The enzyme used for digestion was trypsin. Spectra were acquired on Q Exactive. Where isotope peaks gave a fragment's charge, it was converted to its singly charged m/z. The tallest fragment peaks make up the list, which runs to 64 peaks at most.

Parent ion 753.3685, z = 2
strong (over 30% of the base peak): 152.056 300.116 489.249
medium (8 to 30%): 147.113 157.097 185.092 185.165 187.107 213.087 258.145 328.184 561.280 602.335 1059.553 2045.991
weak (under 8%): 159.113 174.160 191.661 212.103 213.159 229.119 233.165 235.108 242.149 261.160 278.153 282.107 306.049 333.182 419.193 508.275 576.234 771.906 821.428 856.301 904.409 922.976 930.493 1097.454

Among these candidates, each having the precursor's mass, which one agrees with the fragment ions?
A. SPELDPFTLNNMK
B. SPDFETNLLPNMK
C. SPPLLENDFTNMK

B.

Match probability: 0.99
Peak labels: 147.113 y1; 157.097 a2; 185.092 b2; 212.103 int. PN; 213.087 int. PD; 278.153 y2; 282.107 b3-H2O; 300.116 b3; 489.249 y4; 576.234 b5; 602.335 y5; 904.409 b8; 930.493 y8; 1059.553 y9